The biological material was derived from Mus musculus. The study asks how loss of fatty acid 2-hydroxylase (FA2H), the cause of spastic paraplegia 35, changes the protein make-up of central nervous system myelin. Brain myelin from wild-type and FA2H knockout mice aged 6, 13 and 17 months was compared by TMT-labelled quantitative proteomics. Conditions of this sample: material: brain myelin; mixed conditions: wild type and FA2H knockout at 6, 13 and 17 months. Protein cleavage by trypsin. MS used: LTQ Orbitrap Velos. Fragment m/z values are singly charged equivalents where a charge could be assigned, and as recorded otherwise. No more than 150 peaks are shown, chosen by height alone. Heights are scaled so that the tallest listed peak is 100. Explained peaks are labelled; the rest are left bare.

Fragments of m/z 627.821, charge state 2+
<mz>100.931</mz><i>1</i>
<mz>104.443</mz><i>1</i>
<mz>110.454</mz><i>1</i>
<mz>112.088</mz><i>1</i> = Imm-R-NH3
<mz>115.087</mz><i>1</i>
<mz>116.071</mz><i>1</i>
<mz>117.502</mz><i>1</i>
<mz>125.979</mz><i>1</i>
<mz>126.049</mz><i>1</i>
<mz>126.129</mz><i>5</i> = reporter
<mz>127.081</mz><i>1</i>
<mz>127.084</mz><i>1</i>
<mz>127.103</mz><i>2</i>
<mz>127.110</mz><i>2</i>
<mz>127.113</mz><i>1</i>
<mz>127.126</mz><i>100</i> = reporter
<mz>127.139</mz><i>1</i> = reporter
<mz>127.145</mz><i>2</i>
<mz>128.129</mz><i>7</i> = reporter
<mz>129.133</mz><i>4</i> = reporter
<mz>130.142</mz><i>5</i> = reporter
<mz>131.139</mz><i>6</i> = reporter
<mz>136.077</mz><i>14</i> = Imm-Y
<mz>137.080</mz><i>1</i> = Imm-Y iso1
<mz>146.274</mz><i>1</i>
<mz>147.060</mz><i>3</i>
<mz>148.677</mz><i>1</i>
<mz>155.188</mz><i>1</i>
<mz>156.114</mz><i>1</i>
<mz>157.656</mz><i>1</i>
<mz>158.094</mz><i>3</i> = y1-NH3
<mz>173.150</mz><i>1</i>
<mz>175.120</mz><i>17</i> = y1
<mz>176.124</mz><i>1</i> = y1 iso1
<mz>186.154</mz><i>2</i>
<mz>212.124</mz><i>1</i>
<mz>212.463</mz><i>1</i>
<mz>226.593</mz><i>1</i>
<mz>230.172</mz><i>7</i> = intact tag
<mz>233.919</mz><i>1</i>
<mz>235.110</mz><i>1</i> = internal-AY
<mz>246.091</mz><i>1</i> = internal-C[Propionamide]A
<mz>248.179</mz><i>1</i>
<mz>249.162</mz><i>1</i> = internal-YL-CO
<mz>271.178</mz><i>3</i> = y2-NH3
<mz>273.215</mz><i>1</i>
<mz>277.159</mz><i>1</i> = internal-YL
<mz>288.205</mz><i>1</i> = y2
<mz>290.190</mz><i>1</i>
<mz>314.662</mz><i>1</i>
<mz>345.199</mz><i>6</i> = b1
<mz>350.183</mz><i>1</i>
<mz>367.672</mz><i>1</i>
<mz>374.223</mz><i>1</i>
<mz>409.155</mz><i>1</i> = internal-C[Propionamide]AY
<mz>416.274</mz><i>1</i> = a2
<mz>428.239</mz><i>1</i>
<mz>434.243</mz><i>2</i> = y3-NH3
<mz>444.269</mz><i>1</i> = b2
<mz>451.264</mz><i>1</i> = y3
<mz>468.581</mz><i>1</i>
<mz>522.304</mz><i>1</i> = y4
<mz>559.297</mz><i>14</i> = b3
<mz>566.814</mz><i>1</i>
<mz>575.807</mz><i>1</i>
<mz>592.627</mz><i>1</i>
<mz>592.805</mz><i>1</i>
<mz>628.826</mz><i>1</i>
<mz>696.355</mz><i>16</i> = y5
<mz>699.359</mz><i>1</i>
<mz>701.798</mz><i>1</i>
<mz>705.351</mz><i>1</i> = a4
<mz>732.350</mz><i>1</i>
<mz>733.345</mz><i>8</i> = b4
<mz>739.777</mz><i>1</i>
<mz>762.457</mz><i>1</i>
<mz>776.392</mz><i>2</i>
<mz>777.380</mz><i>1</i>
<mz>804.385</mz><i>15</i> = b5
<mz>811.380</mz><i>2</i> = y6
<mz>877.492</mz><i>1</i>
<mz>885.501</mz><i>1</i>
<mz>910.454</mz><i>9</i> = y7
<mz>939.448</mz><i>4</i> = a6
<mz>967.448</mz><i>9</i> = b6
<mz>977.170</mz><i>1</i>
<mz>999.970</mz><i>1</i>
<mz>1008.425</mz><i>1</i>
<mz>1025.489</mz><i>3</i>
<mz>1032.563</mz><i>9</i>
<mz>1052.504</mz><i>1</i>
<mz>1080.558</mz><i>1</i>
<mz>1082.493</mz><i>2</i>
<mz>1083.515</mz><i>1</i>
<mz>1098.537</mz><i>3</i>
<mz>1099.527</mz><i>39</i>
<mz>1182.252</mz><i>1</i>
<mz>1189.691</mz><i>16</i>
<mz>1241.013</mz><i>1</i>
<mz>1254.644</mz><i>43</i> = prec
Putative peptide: [TMT6plex]-DVDC[Propionamide]AYLR
P(correct): 0.99
Elemental formula: C51[13C]4H88N13[15N]O17S
Intensity explained: 72%
Bonds covered: 7 of 7
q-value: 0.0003
Precursor neutral mass: 1253.627 Da
Stretches of unproven order: none